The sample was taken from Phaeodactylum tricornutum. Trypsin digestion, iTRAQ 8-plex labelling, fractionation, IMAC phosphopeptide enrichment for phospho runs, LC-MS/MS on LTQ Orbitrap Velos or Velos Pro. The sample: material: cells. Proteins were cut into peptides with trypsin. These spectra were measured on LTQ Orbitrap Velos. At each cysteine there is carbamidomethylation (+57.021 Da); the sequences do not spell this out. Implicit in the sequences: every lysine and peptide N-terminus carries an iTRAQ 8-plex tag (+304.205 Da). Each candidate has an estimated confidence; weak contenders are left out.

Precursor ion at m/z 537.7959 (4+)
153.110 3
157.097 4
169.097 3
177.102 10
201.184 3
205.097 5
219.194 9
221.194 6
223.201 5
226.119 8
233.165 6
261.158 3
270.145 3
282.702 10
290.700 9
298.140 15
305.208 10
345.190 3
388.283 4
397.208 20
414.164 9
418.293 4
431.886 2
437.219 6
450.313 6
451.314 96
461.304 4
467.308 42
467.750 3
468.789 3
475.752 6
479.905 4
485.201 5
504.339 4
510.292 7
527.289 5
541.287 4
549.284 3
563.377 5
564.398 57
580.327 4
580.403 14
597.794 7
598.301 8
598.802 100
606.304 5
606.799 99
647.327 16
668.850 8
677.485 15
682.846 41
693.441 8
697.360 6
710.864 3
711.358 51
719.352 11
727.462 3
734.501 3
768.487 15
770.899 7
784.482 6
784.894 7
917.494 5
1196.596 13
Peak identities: none
Sequence: no reliable match
Measured neutral mass: 2147.154 Da